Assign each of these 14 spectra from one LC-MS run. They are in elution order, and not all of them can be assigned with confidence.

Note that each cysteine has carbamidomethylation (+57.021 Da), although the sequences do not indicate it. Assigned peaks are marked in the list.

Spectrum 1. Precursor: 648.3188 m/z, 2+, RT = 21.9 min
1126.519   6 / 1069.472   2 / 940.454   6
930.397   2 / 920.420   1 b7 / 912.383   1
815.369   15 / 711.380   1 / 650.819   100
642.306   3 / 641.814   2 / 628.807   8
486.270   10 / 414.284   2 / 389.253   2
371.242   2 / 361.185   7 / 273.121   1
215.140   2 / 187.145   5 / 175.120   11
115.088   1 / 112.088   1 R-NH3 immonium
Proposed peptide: ERQDEYVQTK, low, 60%; or something unlisted, low, 40%
Observed mass: 1294.623 Da

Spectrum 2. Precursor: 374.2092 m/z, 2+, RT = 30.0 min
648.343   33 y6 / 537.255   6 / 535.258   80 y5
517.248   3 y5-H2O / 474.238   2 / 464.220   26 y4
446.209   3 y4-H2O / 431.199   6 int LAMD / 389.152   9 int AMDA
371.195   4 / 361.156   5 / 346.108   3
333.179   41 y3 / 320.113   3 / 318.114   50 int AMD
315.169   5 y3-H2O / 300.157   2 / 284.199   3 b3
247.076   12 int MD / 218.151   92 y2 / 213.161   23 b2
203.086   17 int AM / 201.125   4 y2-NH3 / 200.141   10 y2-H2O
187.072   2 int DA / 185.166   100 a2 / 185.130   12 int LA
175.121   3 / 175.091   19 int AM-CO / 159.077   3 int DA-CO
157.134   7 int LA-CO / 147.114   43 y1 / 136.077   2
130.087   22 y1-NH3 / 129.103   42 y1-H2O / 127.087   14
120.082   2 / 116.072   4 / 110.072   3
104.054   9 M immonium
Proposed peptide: VLAMDAK, very high, 99%
Modifications: none
Chemical formula: C32H58N8O10S
Monoisotopic mass: 746.3997 Da
Cleavages seen: 6 of 6
Observed mass: 746.404 Da

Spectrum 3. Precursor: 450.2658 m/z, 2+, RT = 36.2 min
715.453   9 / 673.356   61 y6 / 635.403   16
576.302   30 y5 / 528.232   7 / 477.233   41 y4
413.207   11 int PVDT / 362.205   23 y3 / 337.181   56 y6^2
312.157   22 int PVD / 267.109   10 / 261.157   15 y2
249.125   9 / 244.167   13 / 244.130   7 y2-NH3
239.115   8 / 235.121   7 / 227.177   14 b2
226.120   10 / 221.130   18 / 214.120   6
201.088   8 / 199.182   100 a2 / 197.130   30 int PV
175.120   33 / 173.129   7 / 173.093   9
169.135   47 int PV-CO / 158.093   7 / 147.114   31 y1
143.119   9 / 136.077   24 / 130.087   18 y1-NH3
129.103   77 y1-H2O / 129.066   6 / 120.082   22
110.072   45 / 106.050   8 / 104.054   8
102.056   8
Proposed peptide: LIPVDTNK, very high, 99%
Modifications: none
Chemical formula: C40H70N10O13
Monoisotopic mass: 898.5124 Da
Cleavages seen: 6 of 7
Observed mass: 898.517 Da

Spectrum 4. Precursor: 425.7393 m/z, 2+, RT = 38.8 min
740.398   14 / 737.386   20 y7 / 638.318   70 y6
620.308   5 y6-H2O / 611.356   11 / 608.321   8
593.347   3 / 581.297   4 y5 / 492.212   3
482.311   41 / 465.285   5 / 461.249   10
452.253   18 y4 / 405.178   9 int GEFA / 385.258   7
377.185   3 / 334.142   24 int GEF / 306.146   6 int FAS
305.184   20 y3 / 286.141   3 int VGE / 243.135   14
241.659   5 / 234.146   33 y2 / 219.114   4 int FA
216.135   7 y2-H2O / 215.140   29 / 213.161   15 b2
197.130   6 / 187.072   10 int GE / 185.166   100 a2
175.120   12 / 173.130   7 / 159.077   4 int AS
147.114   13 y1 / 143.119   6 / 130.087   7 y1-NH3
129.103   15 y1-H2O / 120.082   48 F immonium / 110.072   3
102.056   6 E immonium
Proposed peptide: LVGEFASK, very high, 99%
Modifications: none
Chemical formula: C39H63N9O12
Monoisotopic mass: 849.4596 Da
Cleavages seen: 7 of 7
Observed mass: 849.464 Da

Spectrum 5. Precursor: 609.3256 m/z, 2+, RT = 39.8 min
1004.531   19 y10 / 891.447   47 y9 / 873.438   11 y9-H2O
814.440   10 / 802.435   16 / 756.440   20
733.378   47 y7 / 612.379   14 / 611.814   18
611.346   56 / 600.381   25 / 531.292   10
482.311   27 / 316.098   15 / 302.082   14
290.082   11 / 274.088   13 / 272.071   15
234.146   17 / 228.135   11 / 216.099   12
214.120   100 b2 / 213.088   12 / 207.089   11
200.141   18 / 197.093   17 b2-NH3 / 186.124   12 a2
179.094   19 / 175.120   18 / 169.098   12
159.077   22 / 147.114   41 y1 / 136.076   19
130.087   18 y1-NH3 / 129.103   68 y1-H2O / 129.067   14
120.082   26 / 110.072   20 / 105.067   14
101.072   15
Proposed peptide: VNIGTPESSSVK, high, 90%
Modifications: none
Chemical formula: C51H88N14O20
Monoisotopic mass: 1216.6299 Da
Cleavages seen: 4 of 11
Observed mass: 1216.637 Da

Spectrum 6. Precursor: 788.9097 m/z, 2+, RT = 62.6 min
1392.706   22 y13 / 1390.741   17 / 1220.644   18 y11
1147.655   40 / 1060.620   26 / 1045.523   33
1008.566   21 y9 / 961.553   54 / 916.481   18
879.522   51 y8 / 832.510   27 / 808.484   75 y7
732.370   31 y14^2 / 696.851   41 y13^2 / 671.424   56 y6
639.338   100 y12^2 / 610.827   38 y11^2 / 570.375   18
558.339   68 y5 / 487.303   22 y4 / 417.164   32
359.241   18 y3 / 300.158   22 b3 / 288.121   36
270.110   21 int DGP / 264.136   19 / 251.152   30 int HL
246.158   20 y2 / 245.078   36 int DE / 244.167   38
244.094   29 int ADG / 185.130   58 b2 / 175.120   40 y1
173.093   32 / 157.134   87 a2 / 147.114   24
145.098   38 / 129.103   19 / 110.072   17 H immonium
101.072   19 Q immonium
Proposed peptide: IADGPDEAHLAQLAR, very high, 99%
Modifications: none
Chemical formula: C67H109N21O23
Monoisotopic mass: 1575.8005 Da
Cleavages seen: 13 of 14
Observed mass: 1575.805 Da
Likely co-fragmented peptide: AIDQSVEYVRPLGK, charge 2, m/z 787.93; its peaks: y1 (147.114), y5 (570.375), y7 (832.510), y8 (961.553), y9 (1060.620), y10 (1147.655), y12 (1390.741)

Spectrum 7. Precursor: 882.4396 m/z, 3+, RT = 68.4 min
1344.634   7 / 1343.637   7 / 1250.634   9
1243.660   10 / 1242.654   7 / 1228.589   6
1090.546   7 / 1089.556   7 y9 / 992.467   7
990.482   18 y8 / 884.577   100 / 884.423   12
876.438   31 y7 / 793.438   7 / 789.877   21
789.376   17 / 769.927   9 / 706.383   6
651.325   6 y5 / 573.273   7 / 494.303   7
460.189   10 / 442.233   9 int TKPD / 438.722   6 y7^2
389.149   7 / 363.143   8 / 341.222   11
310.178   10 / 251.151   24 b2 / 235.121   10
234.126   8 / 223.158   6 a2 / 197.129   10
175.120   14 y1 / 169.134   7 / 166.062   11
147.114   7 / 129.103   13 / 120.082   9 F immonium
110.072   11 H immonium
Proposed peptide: LHTATKPDSQGLCFVNPQQSNFR, high, 90%
Modifications: only the fixed ones
Chemical formula: C114H177N35O36S
Monoisotopic mass: 2644.2816 Da
Cleavages seen: 6 of 22
Observed mass: 2644.297 Da

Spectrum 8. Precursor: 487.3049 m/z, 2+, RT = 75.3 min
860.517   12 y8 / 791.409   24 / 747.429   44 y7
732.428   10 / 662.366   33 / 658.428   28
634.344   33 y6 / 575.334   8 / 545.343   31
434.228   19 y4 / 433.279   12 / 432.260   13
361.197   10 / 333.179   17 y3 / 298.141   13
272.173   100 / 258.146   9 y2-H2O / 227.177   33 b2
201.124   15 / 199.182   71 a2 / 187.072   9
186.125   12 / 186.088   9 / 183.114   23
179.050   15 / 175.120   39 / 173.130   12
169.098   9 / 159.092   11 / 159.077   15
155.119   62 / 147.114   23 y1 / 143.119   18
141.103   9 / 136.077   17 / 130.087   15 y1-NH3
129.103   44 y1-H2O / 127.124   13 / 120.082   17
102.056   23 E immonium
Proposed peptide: ILISLTGEK, very high, 99%
Modifications: none
Chemical formula: C44H80N10O14
Monoisotopic mass: 972.5855 Da
Cleavages seen: 6 of 8
Observed mass: 972.595 Da

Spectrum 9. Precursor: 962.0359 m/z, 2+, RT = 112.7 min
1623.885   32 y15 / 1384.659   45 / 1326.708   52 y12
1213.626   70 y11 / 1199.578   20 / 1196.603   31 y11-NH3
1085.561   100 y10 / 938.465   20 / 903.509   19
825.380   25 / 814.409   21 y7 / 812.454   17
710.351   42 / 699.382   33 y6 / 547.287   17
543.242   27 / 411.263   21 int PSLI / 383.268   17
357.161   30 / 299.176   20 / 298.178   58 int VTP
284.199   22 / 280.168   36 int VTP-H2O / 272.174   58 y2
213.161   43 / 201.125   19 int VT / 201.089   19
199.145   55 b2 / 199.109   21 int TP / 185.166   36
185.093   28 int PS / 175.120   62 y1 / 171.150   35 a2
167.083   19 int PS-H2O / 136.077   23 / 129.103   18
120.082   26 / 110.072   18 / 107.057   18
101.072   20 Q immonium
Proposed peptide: VVTPSLIQGTIDENAIPR, very high, 99%
Modifications: none
Chemical formula: C84H143N23O28
Monoisotopic mass: 1922.0473 Da
Cleavages seen: 9 of 17
Observed mass: 1922.057 Da
Likely co-fragmented peptide: VLAEQGGANFLDYGSIDR, charge 2, m/z 962.98; its peaks: b2 (213.161), b3 (284.199), y5 (547.287), y6 (710.351), y7 (825.380), y8 (938.465), y10 (1199.578), y13 (1384.659)

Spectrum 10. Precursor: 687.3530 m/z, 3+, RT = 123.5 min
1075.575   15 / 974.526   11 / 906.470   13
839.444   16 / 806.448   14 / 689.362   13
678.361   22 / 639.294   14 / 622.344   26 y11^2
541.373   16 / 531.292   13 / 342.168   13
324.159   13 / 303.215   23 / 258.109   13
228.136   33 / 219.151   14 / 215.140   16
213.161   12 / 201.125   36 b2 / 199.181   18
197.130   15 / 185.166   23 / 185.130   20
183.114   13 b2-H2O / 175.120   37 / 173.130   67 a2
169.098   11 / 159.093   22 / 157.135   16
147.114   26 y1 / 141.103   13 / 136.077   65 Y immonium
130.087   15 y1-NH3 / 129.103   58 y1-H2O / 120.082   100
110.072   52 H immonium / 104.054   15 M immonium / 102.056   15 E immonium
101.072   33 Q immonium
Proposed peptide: SIQELMDPLTDHVIYTGK, low, 60%; or something unlisted, low, 40%
Observed mass: 2059.037 Da

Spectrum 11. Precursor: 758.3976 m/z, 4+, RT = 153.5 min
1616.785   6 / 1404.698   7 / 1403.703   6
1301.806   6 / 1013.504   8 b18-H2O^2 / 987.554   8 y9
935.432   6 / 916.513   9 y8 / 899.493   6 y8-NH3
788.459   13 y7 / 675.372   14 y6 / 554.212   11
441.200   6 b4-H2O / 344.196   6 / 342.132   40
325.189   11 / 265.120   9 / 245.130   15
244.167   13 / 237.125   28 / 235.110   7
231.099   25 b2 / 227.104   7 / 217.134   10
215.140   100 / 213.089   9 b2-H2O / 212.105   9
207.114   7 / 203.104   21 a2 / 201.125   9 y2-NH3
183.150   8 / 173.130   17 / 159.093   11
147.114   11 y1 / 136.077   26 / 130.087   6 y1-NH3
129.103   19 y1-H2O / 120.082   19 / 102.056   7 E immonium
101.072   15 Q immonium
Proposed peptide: TELDDKNSELADKIEQLTAQLNTELAK, low, 60%; or something unlisted, low, 40%
Observed mass: 3029.561 Da

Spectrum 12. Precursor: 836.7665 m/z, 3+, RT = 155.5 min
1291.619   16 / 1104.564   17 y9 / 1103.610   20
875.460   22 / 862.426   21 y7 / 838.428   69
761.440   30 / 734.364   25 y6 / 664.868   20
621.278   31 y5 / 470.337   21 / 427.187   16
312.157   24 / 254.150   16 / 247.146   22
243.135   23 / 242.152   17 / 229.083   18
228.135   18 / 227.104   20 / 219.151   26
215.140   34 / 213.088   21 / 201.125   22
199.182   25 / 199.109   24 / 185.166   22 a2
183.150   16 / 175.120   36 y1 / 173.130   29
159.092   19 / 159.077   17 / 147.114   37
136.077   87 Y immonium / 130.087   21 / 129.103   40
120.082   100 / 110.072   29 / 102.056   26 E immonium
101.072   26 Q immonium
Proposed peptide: VIDYEGVDSLSILELQLACSQR, high, 90%
Modifications: only the fixed ones
Chemical formula: C108H178N28O38S
Monoisotopic mass: 2507.2578 Da
Cleavages seen: 5 of 21
Observed mass: 2507.278 Da

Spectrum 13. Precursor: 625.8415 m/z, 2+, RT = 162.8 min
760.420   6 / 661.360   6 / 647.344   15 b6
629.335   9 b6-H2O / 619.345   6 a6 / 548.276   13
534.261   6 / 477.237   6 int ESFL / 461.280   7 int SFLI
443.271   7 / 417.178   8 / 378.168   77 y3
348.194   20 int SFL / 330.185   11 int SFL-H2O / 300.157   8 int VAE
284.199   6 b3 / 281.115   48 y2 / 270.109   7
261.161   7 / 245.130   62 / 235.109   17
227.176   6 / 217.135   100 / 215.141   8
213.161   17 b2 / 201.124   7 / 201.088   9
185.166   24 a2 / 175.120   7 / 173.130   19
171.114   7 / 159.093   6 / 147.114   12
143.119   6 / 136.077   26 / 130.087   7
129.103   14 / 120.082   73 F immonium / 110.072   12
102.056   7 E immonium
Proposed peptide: IVAESFLIPFD, very high, 99%
Modifications: none
Chemical formula: C61H91N11O17
Monoisotopic mass: 1249.6594 Da
Cleavages seen: 5 of 10
Observed mass: 1249.668 Da

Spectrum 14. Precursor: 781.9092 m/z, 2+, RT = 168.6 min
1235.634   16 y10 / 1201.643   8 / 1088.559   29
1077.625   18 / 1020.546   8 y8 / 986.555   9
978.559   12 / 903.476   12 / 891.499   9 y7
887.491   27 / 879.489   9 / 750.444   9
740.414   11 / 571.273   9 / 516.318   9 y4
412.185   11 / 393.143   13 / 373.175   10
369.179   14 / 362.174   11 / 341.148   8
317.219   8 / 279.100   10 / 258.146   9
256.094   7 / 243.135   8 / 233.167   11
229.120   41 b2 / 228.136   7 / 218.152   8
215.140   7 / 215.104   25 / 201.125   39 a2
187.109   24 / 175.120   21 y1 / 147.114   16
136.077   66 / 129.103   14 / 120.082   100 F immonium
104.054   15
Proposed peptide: DLVSQEFLDLIDR, high, 95%
Modifications: none
Chemical formula: C69H111N17O24
Monoisotopic mass: 1561.7988 Da
Cleavages seen: 6 of 12
Observed mass: 1561.804 Da
Likely co-fragmented peptide: YDNLPENAFYMVGGIEDVVAK, charge 3, m/z 782.05; its peaks: y1 (147.114), y2 (218.152), b2 (279.100), y3 (317.219), b3 (393.143), y9 (887.491), y10 (986.555)

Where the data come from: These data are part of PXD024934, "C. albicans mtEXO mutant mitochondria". The sample comes from Candida albicans. Conditions of this sample: material: isolated mitochondria; extract: FASP trypsin digest. Digestion protease: trypsin. Data were collected with HCD fragmentation on LTQ Orbitrap Elite.